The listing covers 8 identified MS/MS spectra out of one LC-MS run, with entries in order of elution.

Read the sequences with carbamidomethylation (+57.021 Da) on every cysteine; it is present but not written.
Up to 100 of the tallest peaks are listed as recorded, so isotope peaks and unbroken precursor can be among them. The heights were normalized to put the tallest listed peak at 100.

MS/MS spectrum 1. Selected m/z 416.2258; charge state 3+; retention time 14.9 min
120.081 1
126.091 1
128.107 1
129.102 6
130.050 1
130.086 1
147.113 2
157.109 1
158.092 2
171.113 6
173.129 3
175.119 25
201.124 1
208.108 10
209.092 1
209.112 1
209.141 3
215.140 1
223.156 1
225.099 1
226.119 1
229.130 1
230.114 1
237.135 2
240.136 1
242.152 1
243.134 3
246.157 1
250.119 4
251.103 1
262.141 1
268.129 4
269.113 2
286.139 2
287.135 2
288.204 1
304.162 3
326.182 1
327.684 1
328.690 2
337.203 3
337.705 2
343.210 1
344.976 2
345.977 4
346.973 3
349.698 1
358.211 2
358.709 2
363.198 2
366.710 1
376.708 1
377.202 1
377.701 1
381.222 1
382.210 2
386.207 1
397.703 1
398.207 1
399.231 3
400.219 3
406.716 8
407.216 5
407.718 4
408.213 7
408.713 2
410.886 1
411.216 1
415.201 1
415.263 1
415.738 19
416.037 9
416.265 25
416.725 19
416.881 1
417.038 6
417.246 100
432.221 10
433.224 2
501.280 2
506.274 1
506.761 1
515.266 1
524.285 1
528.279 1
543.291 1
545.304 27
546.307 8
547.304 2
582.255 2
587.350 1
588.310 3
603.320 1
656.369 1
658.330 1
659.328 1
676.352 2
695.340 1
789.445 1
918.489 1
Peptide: VTQELNTAKDK (0.90)
Molecular formula: C52H91N15O20
Monoisotopic mass: 1245.6565 Da
Share of listed intensity explained: 4%
Bond coverage: 6 of 10
Neutral mass: 1245.656 Da
Residues whose order the peaks leave open: V1-T2, N6-K9
Labelled peaks: y1-H2O at 129.102, y1-NH3 at 130.086, y1 at 147.113, a2 at 173.129, b2 at 201.124, y2 at 262.141, y9-NH3²⁺ at 515.266, y6 at 676.352, y7 at 789.445, y8 at 918.489
Likely interfering peptide: HVSISHSGTPAR, 3+, precursor 416.89. Ions: y1 at 175.119, b2 at 237.135, y2 at 246.157, y3 at 343.210, y5 at 501.280, b5 at 524.285, y6 at 588.310

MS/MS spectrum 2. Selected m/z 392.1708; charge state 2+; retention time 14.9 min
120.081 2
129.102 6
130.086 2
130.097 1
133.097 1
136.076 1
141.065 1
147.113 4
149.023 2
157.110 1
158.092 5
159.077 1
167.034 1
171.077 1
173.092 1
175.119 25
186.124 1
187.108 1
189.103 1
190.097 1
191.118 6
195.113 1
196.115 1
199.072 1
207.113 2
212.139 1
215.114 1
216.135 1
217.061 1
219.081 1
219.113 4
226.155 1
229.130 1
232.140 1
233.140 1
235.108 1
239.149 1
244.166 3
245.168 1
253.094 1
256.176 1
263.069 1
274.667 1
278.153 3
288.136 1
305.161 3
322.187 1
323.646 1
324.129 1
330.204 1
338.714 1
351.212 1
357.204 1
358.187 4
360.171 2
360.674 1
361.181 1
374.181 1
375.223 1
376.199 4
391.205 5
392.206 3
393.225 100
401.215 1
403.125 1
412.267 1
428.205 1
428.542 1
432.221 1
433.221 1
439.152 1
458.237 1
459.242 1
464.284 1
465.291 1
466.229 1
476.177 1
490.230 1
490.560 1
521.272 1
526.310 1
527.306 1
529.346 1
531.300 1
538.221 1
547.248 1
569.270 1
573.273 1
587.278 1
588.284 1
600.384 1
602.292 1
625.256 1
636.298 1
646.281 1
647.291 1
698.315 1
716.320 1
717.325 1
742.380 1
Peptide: M(+15.99)DGGYPK (0.90)
Molecular formula: C33H50N8O12S
Monoisotopic mass: 782.3269 Da
Share of listed intensity explained: 9%
Bond coverage: 4 of 6
Neutral mass: 782.327 Da
Residues whose order the peaks leave open: G3-Y5
Labelled peaks: y1-H2O at 129.102, y1-NH3 at 130.086, imm. Y at 136.076, y1 at 147.113, b2-CH4SO at 199.072, y2-H2O at 226.155, y2 at 244.166, y2+i at 245.168, b2 at 263.069, precursor-CH4SO²⁺ at 360.171, precursor-CH4SO²⁺+i at 360.674, b5-CH4SO at 476.177, y5 at 521.272, y6 at 636.298

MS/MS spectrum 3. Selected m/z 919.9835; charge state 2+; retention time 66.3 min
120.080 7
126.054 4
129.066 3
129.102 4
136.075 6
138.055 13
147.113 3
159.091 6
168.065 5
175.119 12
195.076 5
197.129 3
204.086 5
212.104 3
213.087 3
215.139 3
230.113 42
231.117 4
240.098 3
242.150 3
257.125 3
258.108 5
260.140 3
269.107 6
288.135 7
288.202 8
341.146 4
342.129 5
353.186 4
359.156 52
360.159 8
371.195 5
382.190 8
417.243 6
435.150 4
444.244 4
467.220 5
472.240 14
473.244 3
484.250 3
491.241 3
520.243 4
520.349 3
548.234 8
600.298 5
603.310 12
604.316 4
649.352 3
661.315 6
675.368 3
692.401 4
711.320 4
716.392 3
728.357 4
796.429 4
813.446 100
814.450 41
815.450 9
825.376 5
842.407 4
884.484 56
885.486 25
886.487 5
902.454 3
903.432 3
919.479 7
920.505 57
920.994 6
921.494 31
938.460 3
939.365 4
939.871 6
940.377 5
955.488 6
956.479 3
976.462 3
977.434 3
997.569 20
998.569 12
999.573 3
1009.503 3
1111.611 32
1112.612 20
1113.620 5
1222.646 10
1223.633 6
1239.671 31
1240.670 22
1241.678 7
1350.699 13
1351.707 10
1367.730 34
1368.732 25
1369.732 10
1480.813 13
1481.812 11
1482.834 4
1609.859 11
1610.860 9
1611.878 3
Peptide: TQEIQQNLAPLGEELR (0.99)
Molecular formula: C78H131N23O28
Monoisotopic mass: 1837.9534 Da
Share of listed intensity explained: 73%
Bond coverage: 13 of 15
Neutral mass: 1837.952 Da
Residues whose order the peaks leave open: T1-Q2, G12-E13
Labelled peaks: y1 at 175.119, b2-H2O at 212.104, b2-NH3 at 213.087, b2 at 230.113, b2+i at 231.117, int(QE-H2O) at 240.098, int(IQ) at 242.150, int(QQ) at 257.125, int(QE) at 258.108, y2 at 288.202, b3-H2O at 341.146, b3-NH3 at 342.129, b3 at 359.156, b3+i at 360.159, int(QEI) at 371.195, y3 at 417.243, a4 at 444.244, b4 at 472.240, b4+i at 473.244, int(IQQN) at 484.250, b5 at 600.298, y5 at 603.310, y5+i at 604.316, y12-H2O²⁺ at 675.368, y6 at 716.392, b6 at 728.357, y7 at 813.446, y7+i at 814.450, y7+2i at 815.450, b7-NH3 at 825.376, b7 at 842.407, y8 at 884.484, y8+i at 885.486, y8+2i at 886.487, b8-NH3 at 938.460, b8 at 955.488, y9 at 997.569, y9+i at 998.569, y9+2i at 999.573, b9-NH3 at 1009.503, y10 at 1111.611, y10+i at 1112.612, y10+2i at 1113.620, y11-NH3 at 1222.646, y11 at 1239.671, y11+i at 1240.670, y11+2i at 1241.678, y12-NH3 at 1350.699, y12-NH3+i at 1351.707, y12 at 1367.730, y12+i at 1368.732, y12+2i at 1369.732, y13 at 1480.813, y13+i at 1481.812, y14 at 1609.859, y14+i at 1610.860

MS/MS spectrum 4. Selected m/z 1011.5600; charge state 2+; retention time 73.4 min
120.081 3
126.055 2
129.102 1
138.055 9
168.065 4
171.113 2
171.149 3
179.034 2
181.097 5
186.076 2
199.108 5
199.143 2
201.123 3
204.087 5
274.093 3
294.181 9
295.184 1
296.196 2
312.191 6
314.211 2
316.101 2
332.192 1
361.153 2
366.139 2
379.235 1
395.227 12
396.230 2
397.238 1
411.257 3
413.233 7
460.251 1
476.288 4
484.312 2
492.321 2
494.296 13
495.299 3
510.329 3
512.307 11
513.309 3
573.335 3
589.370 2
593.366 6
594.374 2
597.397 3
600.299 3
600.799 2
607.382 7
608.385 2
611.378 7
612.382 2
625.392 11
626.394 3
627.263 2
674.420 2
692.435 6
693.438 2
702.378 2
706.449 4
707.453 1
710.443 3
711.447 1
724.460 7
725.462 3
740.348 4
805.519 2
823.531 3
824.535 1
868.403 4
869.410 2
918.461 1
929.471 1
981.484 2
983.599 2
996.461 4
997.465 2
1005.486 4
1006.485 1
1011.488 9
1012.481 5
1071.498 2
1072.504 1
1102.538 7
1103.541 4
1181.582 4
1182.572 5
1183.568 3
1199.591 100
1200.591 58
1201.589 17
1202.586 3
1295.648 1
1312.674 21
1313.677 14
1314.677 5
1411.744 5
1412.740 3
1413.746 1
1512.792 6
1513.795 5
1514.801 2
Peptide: VVPTLTVLPPSSEELQQGK (0.99)
Molecular formula: C90H152N22O30
Monoisotopic mass: 2021.1045 Da
Share of listed intensity explained: 75%
Bond coverage: 13 of 18
Neutral mass: 2021.105 Da
Residues whose order the peaks leave open: T4-L5, S12-E13, Q17-K19
Labelled peaks: y1-H2O at 129.102, int(PT-CO) at 171.113, a2 at 171.149, int(PT-H2O) at 181.097, int(PT) at 199.108, b2 at 199.143, int(TV) at 201.123, int(PTL-H2O) at 294.181, int(PTL-H2O)+i at 295.184, b3 at 296.196, int(PTL) at 312.191, y3 at 332.192, b4-H2O at 379.235, int(LPPS) at 395.227, int(LPPS)+i at 396.230, int(VPTL) at 411.257, y4 at 460.251, b5-H2O at 492.321, b5 at 510.329, int(PTLTV) at 512.307, int(PTLTV)+i at 513.309, y5 at 573.335, b6-H2O at 593.366, b6-H2O+i at 594.374, y11²⁺ at 600.299, y11²⁺+i at 600.799, b6 at 611.378, b6+i at 612.382, int(PTLTVL) at 625.392, int(PTLTVL)+i at 626.394, int(PPSSEE) at 627.263, b7-H2O at 692.435, b7-H2O+i at 693.438, y6 at 702.378, b7 at 710.443, b7+i at 711.447, b8-H2O at 805.519, b8 at 823.531, b8+i at 824.535, y8 at 918.461, y9 at 1005.486, y9+i at 1006.485, y10 at 1102.538, y10+i at 1103.541, y11-H2O at 1181.582, y11-NH3 at 1182.572, y11-NH3+i at 1183.568, y11 at 1199.591, y11+i at 1200.591, y11+2i at 1201.589, y11+3i at 1202.586, y12-NH3 at 1295.648, y12 at 1312.674, y12+i at 1313.677, y12+2i at 1314.677, y13 at 1411.744, y13+i at 1412.740, y13+2i at 1413.746, y14 at 1512.792, y14+i at 1513.795, y14+2i at 1514.801

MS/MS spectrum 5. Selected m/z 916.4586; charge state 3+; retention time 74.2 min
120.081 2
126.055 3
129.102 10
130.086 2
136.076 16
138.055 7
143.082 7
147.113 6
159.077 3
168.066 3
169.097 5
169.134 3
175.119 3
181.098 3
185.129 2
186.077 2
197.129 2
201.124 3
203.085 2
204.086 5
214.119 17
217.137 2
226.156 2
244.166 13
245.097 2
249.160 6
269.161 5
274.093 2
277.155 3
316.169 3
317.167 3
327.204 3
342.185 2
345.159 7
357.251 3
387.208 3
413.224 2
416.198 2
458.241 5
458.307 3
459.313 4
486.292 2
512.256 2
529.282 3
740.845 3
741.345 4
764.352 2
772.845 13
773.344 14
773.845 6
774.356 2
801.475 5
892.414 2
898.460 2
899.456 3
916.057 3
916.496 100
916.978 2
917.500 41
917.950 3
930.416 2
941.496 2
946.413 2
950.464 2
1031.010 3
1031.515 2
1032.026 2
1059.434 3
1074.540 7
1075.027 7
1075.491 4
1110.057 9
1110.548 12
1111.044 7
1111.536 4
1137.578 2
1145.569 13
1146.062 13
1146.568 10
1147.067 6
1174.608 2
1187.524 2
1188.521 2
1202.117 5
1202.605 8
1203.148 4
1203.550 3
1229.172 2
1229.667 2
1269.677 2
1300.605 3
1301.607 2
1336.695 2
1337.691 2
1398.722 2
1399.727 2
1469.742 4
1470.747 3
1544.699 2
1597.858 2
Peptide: AAAMLAASYDNAKAEYEKYSIELPK (0.99)
Molecular formula: C123H191N29O40S
Monoisotopic mass: 2746.3524 Da
Share of listed intensity explained: 33%
Bond coverage: 15 of 24
Neutral mass: 2746.354 Da
Residues whose order the peaks leave open: Y9-A12, Y16-I21
Labelled peaks: y1-H2O at 129.102, y1-NH3 at 130.086, imm. Y at 136.076, b2 at 143.082, y1 at 147.113, b3 at 214.119, y2-H2O at 226.156, y2 at 244.166, int(AML) at 316.169, a4 at 317.167, b4 at 345.159, y3 at 357.251, int(AAML) at 387.208, b5 at 458.241, y4 at 486.292, b6 at 529.282, y17²⁺ at 1031.010, y17²⁺+i at 1031.515, y18²⁺ at 1074.540, y19²⁺ at 1110.057, y20²⁺ at 1145.569, y20²⁺+i at 1146.062, y20²⁺+2i at 1146.568, y20²⁺+3i at 1147.067, y21²⁺ at 1202.117, y10 at 1269.677, y11 at 1398.722, y11+i at 1399.727, y12 at 1469.742, y12+i at 1470.747, y13 at 1597.858

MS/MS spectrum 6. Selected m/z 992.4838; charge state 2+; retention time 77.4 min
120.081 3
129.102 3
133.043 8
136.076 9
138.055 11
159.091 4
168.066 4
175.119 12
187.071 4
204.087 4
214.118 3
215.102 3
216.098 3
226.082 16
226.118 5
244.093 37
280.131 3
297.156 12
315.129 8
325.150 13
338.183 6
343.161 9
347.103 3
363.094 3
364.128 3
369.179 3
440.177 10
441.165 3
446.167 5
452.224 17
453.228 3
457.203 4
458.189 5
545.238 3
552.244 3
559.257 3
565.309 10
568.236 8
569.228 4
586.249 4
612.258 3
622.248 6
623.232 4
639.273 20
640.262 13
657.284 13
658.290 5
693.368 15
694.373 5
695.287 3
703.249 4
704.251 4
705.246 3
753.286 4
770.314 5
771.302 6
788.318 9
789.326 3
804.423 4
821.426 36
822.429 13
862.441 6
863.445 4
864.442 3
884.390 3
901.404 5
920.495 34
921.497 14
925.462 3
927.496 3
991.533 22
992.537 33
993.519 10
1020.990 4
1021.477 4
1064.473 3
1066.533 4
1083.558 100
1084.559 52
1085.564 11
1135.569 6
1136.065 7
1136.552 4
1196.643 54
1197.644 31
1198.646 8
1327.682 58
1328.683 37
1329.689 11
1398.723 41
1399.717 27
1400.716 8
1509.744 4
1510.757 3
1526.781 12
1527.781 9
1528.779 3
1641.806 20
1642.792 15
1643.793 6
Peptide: ENVDQAMIYVQQINYR (0.99)
Molecular formula: C86H134N24O28S
Monoisotopic mass: 1982.9520 Da
Share of listed intensity explained: 78%
Bond coverage: 14 of 15
Neutral mass: 1982.953 Da
Residues whose order the peaks leave open: E1-N2
Labelled peaks: imm. Y at 136.076, y1 at 175.119, int(NV) at 214.118, int(VD) at 215.102, a2 at 216.098, b2-H2O at 226.082, b2 at 244.093, int(DQA) at 315.129, b3-H2O at 325.150, y2 at 338.183, b3 at 343.161, b4-H2O at 440.177, b4-NH3 at 441.165, int(DQAM) at 446.167, y3 at 452.224, y3+i at 453.228, int(NVDQ) at 457.203, b4 at 458.189, y4 at 565.309, b5-H2O at 568.236, b5 at 586.249, b6-H2O at 639.273, b6-NH3 at 640.262, b6 at 657.284, b6+i at 658.290, y5 at 693.368, y5+i at 694.373, b7-H2O at 770.314, b7-NH3 at 771.302, b7 at 788.318, b7+i at 789.326, y6 at 821.426, y6+i at 822.429, b8-NH3 at 884.390, b8 at 901.404, y7 at 920.495, y7+i at 921.497, b9 at 1064.473, y8-NH3 at 1066.533, y8 at 1083.558, y8+i at 1084.559, y8+2i at 1085.564, y9 at 1196.643, y9+i at 1197.644, y9+2i at 1198.646, y10 at 1327.682, y10+i at 1328.683, y10+2i at 1329.689, y11 at 1398.723, y11+i at 1399.717, y11+2i at 1400.716, y12-NH3 at 1509.744, y12-NH3+i at 1510.757, y12 at 1526.781, y12+i at 1527.781, y12+2i at 1528.779, y13 at 1641.806

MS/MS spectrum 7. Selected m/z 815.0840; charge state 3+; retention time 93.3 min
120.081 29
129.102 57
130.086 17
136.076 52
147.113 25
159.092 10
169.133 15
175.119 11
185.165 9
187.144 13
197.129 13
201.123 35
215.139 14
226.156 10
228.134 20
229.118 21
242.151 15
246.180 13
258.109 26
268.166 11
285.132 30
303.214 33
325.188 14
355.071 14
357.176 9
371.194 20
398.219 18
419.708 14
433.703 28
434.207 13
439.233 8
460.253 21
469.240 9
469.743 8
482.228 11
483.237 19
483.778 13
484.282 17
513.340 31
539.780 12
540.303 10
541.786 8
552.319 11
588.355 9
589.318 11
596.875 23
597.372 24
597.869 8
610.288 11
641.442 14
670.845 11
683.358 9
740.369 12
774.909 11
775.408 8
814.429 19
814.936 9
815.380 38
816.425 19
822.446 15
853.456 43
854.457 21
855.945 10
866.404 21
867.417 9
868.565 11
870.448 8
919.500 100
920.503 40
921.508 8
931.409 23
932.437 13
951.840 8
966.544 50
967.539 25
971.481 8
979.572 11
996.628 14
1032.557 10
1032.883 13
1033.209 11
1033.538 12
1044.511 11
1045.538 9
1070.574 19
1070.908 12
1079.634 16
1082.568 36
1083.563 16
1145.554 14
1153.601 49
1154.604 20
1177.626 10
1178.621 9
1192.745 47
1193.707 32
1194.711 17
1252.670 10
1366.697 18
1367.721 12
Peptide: DIKVDNANTLTITLSSFDFNSK (0.90)
Molecular formula: C107H171N27O38
Monoisotopic mass: 2442.2278 Da
Share of listed intensity explained: 14%
Bond coverage: 8 of 21
Neutral mass: 2442.230 Da
Residues whose order the peaks leave open: D1-I2, K3-N8, L10-I12, S15-F17, D18-S21
Labelled peaks: imm. F at 120.081, y1-H2O at 129.102, y1-NH3 at 130.086, y1 at 147.113, a2 at 201.123, b2 at 229.118, y5 at 610.288, b8 at 870.448, y8 at 931.409, b9 at 971.481, y9 at 1044.511, y10 at 1145.554
Likely interfering peptide: FHLVDAGLLINVAYPSFLGDKR, 3+, precursor 815.78. Ions: y1 at 175.119, y2 at 303.214, b3 at 398.219, b6 at 683.358, y7 at 822.446, b8 at 853.456, y8 at 919.500, b9 at 966.544, b10 at 1079.634, y9 at 1082.568, y10 at 1153.601, y11 at 1252.670

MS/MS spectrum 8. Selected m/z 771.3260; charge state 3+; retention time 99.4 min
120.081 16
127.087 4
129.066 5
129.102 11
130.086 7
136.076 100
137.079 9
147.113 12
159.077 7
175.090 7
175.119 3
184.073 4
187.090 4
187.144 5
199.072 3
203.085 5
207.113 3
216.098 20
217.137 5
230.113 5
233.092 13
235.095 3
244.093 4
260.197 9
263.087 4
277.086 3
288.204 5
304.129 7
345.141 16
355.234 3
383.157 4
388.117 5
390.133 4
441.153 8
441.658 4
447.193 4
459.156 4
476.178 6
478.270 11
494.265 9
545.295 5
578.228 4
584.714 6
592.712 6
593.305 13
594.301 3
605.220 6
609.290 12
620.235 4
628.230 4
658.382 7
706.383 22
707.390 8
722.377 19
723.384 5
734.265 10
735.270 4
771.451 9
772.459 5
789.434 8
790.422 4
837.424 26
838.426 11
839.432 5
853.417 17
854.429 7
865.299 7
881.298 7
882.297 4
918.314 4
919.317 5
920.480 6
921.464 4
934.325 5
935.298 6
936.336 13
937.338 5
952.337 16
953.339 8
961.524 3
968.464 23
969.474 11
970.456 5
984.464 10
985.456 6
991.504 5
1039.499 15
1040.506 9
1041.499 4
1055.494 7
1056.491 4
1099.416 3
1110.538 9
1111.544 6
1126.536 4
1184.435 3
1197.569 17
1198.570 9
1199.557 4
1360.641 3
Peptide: TNEMEEM(+15.99)AYSAAMMIDSMLK (0.99)
Molecular formula: C94H154N22O35S5
Monoisotopic mass: 2310.9551 Da
Share of listed intensity explained: 60%
Bond coverage: 17 of 19
Neutral mass: 2310.956 Da
Residues whose order the peaks leave open: T1-N2, S17-M18
Labelled peaks: y1-H2O at 129.102, y1-NH3 at 130.086, imm. Y at 136.076, imm. Y+i at 137.079, y1 at 147.113, int(SA) at 159.077, int(AM-CO) at 175.090, b2-NH3 at 199.072, int(AM) at 203.085, b2 at 216.098, int(SAA) at 230.113, int(MM-CO) at 235.095, int(NE) at 244.093, y2 at 260.197, int(MM) at 263.087, int(EM(+15.99)) at 277.086, b3 at 345.141, int(EME) at 390.133, int(MIDS) at 447.193, b4-NH3 at 459.156, b4 at 476.178, y4 at 478.270, y5 at 593.305, b5 at 605.220, y6 at 706.383, y6+i at 707.390, b6 at 734.265, b6+i at 735.270, y7 at 837.424, y7+i at 838.426, y7+2i at 839.432, b7 at 881.298, b7+i at 882.297, b8-H2O at 934.325, b8 at 952.337, b8+i at 953.339, y8 at 968.464, y8+i at 969.474, y9 at 1039.499, y9+i at 1040.506, y10 at 1110.538, y10+i at 1111.544, b10-H2O at 1184.435, y11 at 1197.569, y11+i at 1198.570, y12 at 1360.641

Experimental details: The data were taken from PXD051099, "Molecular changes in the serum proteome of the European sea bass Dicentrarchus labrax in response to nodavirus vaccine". Species: Dicentrarchus labrax. The digest was prepared with trypsin. These spectra were measured on Orbitrap Exploris 480.